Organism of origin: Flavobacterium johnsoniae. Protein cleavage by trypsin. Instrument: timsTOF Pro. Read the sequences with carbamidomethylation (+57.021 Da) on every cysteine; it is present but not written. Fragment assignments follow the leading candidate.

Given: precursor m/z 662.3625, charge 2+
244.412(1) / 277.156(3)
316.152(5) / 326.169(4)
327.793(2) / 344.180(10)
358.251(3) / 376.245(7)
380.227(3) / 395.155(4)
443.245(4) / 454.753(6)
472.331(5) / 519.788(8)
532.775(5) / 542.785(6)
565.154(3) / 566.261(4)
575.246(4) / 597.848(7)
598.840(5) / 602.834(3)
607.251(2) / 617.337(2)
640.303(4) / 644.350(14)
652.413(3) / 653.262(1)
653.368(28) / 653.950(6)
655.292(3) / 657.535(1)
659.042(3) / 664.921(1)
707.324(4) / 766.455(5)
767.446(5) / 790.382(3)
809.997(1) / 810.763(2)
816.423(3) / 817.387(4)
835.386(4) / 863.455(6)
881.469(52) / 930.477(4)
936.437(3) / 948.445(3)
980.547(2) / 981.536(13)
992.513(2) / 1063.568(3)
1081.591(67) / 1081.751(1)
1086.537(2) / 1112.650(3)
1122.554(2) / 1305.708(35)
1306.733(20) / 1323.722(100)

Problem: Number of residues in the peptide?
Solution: It contains 11 residues.

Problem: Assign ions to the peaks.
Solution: 652.413 (y5); 766.455 (y6 +N); 881.469 (y7 +D); 980.547 (y8 +V); 1081.591 (y9 +T); 597.848 (y10++ +I); 344.180 (b3 +EIT); 443.245 (b4 +V); 835.386 (b7 +DNY); 358.251 (y3-H2O); 863.455 (y7-H2O); 1063.568 (y9-H2O); 532.775 (y9-NH3++); 326.169 (b3-H2O); 655.292 (b6-NH3); 817.387 (b7-H2O); 653.368 (p-H2O++); 1323.722 (p); 277.156 (int. YL); 316.152 (int. TVD)

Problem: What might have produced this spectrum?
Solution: EITVDNYLTKK
Confidence: 0.99

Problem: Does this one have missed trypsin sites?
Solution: 1: after K10.

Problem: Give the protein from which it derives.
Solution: Saccharopine dehydrogenase [NAD(+), L-lysine-forming] (SAMN05444388_102345, A0A1M5J264), residues 203 to 213; it is shared, with other genes numbering 1.

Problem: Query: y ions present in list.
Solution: y5, y6, y7, y8, y9 and y10.